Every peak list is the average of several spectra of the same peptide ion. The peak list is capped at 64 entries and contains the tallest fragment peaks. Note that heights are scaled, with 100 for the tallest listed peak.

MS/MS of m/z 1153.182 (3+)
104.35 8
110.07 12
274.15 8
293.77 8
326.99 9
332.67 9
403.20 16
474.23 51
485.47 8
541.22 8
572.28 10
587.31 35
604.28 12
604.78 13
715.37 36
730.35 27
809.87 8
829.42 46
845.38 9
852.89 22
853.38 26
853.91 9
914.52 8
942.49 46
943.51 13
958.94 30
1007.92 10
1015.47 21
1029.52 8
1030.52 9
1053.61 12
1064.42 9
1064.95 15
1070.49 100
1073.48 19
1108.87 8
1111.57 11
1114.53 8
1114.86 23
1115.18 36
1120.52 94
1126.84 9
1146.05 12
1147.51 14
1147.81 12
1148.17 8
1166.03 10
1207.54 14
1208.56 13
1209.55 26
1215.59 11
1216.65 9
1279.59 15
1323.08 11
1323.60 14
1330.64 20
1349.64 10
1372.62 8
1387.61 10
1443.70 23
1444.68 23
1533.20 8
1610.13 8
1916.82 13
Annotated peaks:
- y4, 572.28
- y6, 730.35
- y7, 845.38
- y9, 1070.49
- y10, 1207.54
- y10^2, 604.28
- y12, 1349.64
- y18^2, 1007.92
- b1, 274.15
- b2, 403.20
- b3, 474.23
- b4, 587.31
- b5, 715.37
- b6, 829.42
- b7, 942.49
- b8, 1029.52
- b10, 1215.59
- b11, 1330.64
- b12, 1443.70
- y15-NH3^2, 809.87
- y16-H3PO4^2, 852.89
- y18-H3PO4, 1916.82
- y18-H3PO4^2, 958.94
- y19-H3PO4^2, 1015.47
- y22-H3PO4^2, 1166.03
- y23-H3PO4^2, 1209.55
- y25-H3PO4^2, 1323.08
- precursor-H3PO4^3, 1120.52
- precursor-NH3^3, 1147.51
- imm H, 110.07
- y10^2+i, 604.78
- y16-H3PO4^2+i, 853.38
- b7+i, 943.51
- b8+i, 1030.52
- y10+i, 1208.56
- y25-H3PO4^2+i, 1323.60
What it could be:
- (+144.10)-EEALQNISADDLPDS(+79.97)ASQAAHPQDSAFSYR, probability 0.60
- (+144.10)-EEALQNISADDLPDSAS(+79.97)QAAHPQDSAFSYR, probability 0.40
Source protein: GTPase-activating protein and VPS9 domain-containing protein 1 (Gapvd1, Q6PAR5)
Location: 1069-1098
Protein's organism: Mus musculus

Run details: Sample species: Mus musculus. Fragmentation = HCD.